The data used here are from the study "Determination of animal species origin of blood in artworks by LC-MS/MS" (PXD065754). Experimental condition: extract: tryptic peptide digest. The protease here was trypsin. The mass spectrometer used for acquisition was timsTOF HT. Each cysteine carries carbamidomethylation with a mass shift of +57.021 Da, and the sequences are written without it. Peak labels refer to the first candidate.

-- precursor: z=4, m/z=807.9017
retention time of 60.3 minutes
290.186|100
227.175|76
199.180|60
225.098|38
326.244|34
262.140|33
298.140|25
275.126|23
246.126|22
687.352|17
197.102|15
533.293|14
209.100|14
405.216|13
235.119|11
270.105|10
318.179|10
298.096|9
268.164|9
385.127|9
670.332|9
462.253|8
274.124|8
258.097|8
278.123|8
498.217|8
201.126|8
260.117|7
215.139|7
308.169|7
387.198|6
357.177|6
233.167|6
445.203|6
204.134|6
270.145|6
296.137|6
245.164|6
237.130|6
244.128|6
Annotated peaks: none made
Top candidate: not identified
Measured neutral mass: 3227.578 Da